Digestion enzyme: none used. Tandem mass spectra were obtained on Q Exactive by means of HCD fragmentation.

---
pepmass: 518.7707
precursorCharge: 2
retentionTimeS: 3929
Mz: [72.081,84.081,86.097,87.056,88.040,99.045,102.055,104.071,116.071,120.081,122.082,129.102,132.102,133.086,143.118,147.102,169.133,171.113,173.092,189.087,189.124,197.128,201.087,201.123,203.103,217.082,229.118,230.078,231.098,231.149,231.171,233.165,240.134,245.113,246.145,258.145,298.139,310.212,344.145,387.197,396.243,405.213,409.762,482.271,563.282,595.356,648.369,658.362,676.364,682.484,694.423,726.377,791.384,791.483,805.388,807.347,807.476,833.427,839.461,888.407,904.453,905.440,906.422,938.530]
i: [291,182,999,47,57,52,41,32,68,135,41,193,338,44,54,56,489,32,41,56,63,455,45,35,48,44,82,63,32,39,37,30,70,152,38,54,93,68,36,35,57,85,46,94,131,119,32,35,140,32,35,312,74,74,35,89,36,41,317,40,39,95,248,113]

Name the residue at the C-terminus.
Leucine or isoleucine, symbol L/I.

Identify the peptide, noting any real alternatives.
KEFTGIDNL
Certainty: 0.99

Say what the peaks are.
ion	m/z
Imm-K-NH3	84.081
Imm-L/I	86.097
Imm-N	87.056
Imm-D	88.040
Imm-E	102.055
Imm-F	120.081
y1	132.102
y2-NH3	229.118
b2-H2O	240.134
y2	246.145
b2	258.145
y3-NH3	344.145
b3	405.213
b5	563.282
a6	648.369
b6-H2O	658.362
b6	676.364
b8-NH3	888.407
b8	905.440

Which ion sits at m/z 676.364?
m/z 676.364 represents b6, namely the first 6 residues (KEFTGI), charge 1+.